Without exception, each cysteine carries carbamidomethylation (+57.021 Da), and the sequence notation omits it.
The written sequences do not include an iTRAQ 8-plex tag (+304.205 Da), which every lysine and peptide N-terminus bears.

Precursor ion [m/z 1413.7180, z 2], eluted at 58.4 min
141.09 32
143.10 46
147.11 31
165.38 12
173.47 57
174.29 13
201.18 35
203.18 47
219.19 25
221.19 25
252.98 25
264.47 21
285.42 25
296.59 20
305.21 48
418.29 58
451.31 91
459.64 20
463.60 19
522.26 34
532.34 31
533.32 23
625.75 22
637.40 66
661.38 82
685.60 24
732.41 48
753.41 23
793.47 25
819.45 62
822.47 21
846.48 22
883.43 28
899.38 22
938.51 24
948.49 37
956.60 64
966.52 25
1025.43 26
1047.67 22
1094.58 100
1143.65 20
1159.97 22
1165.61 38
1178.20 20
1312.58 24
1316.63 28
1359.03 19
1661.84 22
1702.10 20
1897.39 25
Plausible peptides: {"LNEASFQAPPGGNVCEVDWK": "very high, 99%"}
PTMs: only the fixed ones | Theoretical neutral mass: 2825.4268 Da | Error: -1.9 ppm | Protein: Synaptophysin like 1 (SYPL1, A0A8W4FCL5) | Position in protein: 154-173 | Observed mass: 2825.421 Da | Order not fixed by the main ion series: P9-D18
Assignments:
* 451.31 = y1 +K
* 637.40 = y2 +W
* 1661.84 = y12
* 418.29 = b1 +L
* 532.34 = b2 +N
* 661.38 = b3 +E
* 732.41 = b4 +A
* 819.45 = b5 +S
* 966.52 = b6 +F
* 1094.58 = b7 +Q
* 1165.61 = b8 +A
* 522.26 = internal-PPGGNV

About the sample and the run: The biological material was derived from Sus scrofa domesticus. The sample: run type: fraction series; strain: Duroc x Landrace x Large White crossbred; material: longissimus dorsi skeletal muscle; multiplexed diets: control (1.31% lysine), lysine deficiency (0.83% lysine), lysine rescue, pooled reference; fraction: 14. Cleaved with trypsin. The measurements used Orbitrap Fusion as the mass spectrometer and HCD for fragmentation.